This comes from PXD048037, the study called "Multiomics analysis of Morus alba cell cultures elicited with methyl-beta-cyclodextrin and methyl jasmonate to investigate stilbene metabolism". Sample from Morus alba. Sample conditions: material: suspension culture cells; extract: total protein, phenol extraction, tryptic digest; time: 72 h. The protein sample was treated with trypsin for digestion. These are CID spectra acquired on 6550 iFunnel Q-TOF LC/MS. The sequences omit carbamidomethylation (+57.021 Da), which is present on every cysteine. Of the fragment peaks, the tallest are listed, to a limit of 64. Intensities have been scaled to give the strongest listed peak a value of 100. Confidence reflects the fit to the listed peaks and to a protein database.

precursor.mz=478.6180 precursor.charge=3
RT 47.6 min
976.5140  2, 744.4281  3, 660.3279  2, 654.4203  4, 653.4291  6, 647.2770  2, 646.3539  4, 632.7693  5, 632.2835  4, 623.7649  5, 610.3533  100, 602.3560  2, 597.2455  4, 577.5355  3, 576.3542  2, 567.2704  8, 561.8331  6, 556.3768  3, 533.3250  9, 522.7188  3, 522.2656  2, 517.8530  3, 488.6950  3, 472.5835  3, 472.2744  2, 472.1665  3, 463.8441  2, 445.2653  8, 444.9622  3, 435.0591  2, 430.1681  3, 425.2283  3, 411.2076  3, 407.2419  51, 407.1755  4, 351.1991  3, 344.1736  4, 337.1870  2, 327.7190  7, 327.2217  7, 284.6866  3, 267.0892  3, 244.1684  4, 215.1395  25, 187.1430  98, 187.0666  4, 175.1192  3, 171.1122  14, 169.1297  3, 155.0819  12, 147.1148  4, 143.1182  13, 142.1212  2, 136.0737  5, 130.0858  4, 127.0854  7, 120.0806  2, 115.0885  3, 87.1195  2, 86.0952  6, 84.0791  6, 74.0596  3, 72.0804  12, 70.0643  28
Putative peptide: TLPGPVTDPAKLPK
Match confidence: 0.99
Calculated mass: 1432.8290 Da
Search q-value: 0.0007
Residues the ladder does not order: T1-L2, P5-D8, A10-L12
Peak identities: y1 at 147.1148, y1^2+ at 74.0596, y2 at 244.1684, y5 at 556.3768, y6 at 653.4291, y6^2+ at 327.2217, y10^2+ at 533.3250, y11^2+ at 561.8331, y12^2+ at 610.3533, y12^3+ at 407.2419, b2 at 215.1395, y1-17 at 130.0858, b4-18 at 351.1991, a2 at 187.1430, internal-PG-28 at 127.0854, internal-PG at 155.0819, immonium P at 70.0643, immonium V at 72.0804, immonium L/I at 86.0952